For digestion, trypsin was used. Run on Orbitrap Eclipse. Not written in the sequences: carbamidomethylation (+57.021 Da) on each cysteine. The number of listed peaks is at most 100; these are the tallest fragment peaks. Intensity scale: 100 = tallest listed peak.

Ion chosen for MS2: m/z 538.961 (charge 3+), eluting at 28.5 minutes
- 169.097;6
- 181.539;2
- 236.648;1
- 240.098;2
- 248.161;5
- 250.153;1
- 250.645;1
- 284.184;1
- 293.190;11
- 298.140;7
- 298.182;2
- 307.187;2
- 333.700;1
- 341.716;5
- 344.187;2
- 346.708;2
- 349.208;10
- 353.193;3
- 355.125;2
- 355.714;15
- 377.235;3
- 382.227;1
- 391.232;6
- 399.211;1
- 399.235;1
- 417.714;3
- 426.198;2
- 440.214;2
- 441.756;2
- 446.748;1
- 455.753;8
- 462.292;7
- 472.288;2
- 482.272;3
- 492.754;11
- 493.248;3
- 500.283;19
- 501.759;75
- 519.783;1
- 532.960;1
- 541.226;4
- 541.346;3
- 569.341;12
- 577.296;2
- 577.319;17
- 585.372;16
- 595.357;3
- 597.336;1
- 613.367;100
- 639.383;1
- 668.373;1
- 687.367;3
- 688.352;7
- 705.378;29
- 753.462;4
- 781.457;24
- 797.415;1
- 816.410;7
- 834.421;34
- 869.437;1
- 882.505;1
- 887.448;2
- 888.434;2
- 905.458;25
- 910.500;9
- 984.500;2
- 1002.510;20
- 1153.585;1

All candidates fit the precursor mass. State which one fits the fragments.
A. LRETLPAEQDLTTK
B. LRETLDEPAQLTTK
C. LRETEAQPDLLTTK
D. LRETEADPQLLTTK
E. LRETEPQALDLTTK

Choose A, LRETLPAEQDLTTK.

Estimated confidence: near certain, 99%
Peak labels: internal PA 169.10 | y(2) 248.16 | b(4)(2+) 250.65 | internal PAE 298.14 | b(5)-18(2+) 298.18 | b(5)(2+) 307.19 | y(6)-18(2+) 344.19 | b(6)-18(2+) 346.71 | y(3) 349.21 | y(6)(2+) 353.19 | b(6)(2+) 355.71 | b(7)-18(2+) 382.23 | b(7)(2+) 391.23 | b(3) 399.24 | y(7)(2+) 417.71 | internal PAEQ 426.20 | b(8)-18(2+) 446.75 | b(8)(2+) 455.75 | y(4) 462.29 | a(4) 472.29 | b(4)-18 482.27 | y(9)-18(2+) 492.75 | y(9)-17(2+) 493.25 | b(4) 500.28 | y(9)(2+) 501.76 | b(9)(2+) 519.78 | prec-18(3+) 532.96 | internal PAEQD 541.23 | b(10)(2+) 577.30 | y(5) 577.32 | a(5) 585.37 | b(5)-18 595.36 | b(5) 613.37 | y(6)-18 687.37 | y(6)-17 688.35 | y(6) 705.38 | a(7) 753.46 | b(7) 781.46 | y(7)-18 816.41 | y(7) 834.42 | a(8) 882.51 | y(8)-18 887.45 | y(8)-17 888.43 | y(8) 905.46 | b(8) 910.50 | y(9)-18 984.50 | y(9) 1002.51 | b(10) 1153.59